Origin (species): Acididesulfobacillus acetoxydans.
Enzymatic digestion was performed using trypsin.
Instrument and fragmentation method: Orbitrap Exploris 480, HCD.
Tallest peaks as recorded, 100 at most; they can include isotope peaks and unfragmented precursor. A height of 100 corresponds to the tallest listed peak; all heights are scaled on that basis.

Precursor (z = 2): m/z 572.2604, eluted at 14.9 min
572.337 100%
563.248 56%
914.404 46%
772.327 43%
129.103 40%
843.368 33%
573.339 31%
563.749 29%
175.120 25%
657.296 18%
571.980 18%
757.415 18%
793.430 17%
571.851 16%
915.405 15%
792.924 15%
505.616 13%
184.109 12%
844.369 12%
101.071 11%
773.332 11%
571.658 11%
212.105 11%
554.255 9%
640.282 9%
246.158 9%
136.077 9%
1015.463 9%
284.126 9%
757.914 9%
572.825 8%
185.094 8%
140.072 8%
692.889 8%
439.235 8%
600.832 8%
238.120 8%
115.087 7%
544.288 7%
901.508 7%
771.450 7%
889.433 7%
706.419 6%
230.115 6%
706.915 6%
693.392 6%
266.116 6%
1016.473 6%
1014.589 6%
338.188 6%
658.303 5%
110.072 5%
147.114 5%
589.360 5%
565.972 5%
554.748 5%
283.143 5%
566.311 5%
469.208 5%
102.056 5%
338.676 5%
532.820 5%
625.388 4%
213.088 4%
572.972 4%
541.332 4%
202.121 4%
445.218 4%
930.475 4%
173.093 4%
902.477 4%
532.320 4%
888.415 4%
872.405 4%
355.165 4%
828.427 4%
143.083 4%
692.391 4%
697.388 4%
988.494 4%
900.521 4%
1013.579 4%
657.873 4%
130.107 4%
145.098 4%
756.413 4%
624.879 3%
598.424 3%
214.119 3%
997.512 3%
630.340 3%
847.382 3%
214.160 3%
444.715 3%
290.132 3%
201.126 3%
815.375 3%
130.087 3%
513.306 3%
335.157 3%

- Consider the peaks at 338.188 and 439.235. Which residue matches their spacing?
  The match is threonine (T): gap 101.047, residue mass 101.048.

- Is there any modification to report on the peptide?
  Yes, report dioxidation on W6.

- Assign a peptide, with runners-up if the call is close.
    QTAADW[Dioxidation]TYR | highly likely, 90%

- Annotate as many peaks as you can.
  101.071 a1
115.087 int(AA-CO)
136.077 immonium Y
143.083 int(AA)
145.098 int(TA-CO)
173.093 int(TA)
175.120 y1
202.121 a2
212.105 b2-H2O
213.088 b2-NH3
230.115 b2
283.143 b3-H2O
284.126 b3-NH3
338.188 y2
355.165 b4-NH3
439.235 y3
469.208 b5-H2O
563.248 precursor-H2O^2
563.749 precursor-H2O^2 iso1
640.282 y4-NH3
657.296 y4
658.303 y4 iso1
772.327 y5
773.332 y5 iso1
843.368 y6
844.369 y6 iso1
914.404 y7
915.405 y7 iso1
1015.463 y8
1016.473 y8 iso1

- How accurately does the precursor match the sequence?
  The calculated m/z comes out at 572.2569, for an error of +6.1 ppm.

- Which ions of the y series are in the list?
  y1, y2, y3, y4, y5, y6, y7 and y8.

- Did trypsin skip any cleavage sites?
  The peptide contains none.